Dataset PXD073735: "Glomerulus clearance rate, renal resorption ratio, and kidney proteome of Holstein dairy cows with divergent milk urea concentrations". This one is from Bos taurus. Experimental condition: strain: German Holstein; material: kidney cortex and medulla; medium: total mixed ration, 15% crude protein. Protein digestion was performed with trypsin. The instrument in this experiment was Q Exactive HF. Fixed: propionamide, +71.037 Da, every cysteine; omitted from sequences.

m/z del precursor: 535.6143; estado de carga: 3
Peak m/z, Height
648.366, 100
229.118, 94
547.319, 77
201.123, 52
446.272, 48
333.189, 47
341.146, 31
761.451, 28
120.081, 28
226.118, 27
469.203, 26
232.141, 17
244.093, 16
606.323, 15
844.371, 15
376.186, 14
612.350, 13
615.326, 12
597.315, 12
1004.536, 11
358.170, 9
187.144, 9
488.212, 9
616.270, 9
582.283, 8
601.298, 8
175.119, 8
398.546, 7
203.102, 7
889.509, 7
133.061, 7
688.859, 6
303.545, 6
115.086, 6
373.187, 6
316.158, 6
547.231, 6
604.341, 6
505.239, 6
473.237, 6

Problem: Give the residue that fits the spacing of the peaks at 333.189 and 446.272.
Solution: The gap comes to 113.083. The residue that fits is leucine or isoleucine (L/I), residue mass 113.084.

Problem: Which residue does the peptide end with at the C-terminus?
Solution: Arginine, R.

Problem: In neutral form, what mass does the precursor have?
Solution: Take the m/z, subtract 1.00728, multiply what remains by 3, and you get 1603.821 Da.

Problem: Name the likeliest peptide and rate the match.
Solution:
1. VEFPQDQLTTLTGR | high, 99%

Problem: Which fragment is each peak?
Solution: 120.081 (immonium F), 175.119 (y1), 201.123 (a2), 203.102 (int(TT)), 226.118 (int(PQ)), 229.118 (b2), 232.141 (y2), 244.093 (int(QD)), 316.158 (y3-NH3), 333.189 (y3), 341.146 (int(PQD)), 373.187 (int(FPQ)), 376.186 (b3), 446.272 (y4), 469.203 (int(PQDQ)), 473.237 (b4), 488.212 (int(FPQD)), 547.319 (y5), 582.283 (int(PQDQL)), 601.298 (b5), 606.323 (y11-H2O(2+)), 615.326 (y11(2+)), 648.366 (y6), 688.859 (y12(2+)), 761.451 (y7), 889.509 (y8), 1004.536 (y9)

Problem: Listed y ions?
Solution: y1, y2, y3, y4, y5, y6, y7, y8, y9, y11 and y12.

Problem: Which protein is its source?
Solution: Malate dehydrogenase, mitochondrial (MDH2, Q32LG3), residues 216 to 229.

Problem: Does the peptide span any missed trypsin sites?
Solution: Missed cleavages: none.

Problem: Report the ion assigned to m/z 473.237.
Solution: You are looking at b4 at m/z 473.237, which corresponds to the first 4 residues (VEFP), charge 1+.